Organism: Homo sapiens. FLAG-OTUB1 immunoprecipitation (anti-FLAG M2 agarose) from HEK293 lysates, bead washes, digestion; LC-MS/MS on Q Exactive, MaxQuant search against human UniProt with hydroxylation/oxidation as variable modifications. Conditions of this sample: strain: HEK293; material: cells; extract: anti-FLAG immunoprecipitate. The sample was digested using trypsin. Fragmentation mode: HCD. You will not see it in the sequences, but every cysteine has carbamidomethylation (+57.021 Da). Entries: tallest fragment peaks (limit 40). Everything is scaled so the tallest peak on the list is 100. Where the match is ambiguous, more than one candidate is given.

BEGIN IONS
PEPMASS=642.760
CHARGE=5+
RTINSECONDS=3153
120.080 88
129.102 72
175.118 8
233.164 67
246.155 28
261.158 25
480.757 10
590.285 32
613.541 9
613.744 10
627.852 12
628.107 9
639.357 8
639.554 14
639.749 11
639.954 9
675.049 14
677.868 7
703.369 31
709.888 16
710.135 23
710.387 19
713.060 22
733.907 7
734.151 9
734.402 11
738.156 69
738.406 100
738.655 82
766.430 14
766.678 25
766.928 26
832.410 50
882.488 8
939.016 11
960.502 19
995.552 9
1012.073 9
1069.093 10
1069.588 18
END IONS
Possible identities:
- FLLKNLRPNRQLANMVNNLKEISQEAR (confidence 90%)
Modified residues: none
Molecular formula: C139H237N45O40S
Cleavages seen: 9 of 26
Precursor neutral mass: 3208.764 Da
Order taken from the database: F1-L2, L3-N17, S23-E25
Fragment annotation:
| m/z | ion |
|---|---|
| 120.080 | immonium F |
| 175.118 | y1+ |
| 233.164 | a2+ |
| 246.155 | y2+ |
| 261.158 | b2+ |
| 480.757 | y8++ |
| 590.285 | y5+ |
| 639.357 | p-NH3^5 |
| 639.554 | p-NH3^5 13C |
| 639.749 | p-NH3^5 13C2 |
| 639.954 | p-NH3^5 13C3 |
| 675.049 | b17+++ |
| 703.369 | y6+ |
| 713.060 | b18+++ |
| 832.410 | y7+ |
| 960.502 | y8+ |
| 1012.073 | b17++ |
| 1069.093 | b18++ |
| 1069.588 | b18++ 13C |